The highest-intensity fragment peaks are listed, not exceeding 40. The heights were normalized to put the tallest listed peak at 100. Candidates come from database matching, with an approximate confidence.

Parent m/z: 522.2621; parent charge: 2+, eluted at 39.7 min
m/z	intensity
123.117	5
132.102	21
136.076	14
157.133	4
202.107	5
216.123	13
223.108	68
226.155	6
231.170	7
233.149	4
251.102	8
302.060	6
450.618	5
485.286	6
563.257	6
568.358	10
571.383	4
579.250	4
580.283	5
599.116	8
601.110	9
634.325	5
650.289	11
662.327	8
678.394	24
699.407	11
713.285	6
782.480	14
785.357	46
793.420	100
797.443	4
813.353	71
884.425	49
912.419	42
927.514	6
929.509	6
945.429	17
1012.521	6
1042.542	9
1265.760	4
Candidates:
1) SYDGRAYVI: firm, 99%
PTMs: none; Monoisotopic mass: 1042.5084 Da; Precursor mass error: +1.2 ppm; Intensity explained: 71%; Bonds covered: 6 of 8; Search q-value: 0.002; Protein match: Rab GTPase-activating protein 1-like (RABGAP1L, Q5R372); Protein's organism: Homo sapiens; Precursor neutral mass: 1042.510 Da; Order not fixed by the main ion series: S1-Y2, G4-R5
Peak identities: 132.102 -> y1 +I, 231.170 -> y2 +V, 678.394 -> y6, 793.420 -> y7 +D, 251.102 -> b2 +SY, 579.250 -> b5 +DGR, 650.289 -> b6 +A, 813.353 -> b7 +Y, 912.419 -> b8 +V, 223.108 -> a2, 785.357 -> a7, 884.425 -> a8, 136.076 -> imm Y

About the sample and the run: The origin of the sample is Homo sapiens. Prep note: protease digestion skipped. Source instrument: Q Exactive.